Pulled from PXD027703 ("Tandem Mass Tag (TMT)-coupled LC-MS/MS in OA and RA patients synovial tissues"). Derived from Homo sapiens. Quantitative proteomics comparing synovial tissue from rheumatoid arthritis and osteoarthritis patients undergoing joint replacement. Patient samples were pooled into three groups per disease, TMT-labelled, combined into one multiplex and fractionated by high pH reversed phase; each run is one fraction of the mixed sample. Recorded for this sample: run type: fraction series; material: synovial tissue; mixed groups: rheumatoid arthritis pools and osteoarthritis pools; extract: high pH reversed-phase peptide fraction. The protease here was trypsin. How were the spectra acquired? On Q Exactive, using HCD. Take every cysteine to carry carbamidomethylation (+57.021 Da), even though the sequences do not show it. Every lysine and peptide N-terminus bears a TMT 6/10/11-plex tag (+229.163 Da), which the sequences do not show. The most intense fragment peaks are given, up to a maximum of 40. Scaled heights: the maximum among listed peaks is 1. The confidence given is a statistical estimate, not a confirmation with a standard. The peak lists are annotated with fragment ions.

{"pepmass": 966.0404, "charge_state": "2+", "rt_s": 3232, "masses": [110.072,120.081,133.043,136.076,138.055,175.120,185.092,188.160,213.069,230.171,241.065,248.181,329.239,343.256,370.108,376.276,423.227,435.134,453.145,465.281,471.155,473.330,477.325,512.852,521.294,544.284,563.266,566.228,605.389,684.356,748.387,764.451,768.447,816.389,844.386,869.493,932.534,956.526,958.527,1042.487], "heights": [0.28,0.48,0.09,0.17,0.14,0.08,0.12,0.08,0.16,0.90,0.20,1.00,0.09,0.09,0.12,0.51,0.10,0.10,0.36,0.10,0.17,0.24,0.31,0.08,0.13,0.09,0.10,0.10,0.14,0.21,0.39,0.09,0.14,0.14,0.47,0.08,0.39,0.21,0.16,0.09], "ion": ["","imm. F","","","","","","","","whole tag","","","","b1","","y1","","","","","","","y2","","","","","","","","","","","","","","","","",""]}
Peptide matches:
  LSFMNTELAAFTK	30%
  anything else	70%
Measured neutral mass: 1930.066 Da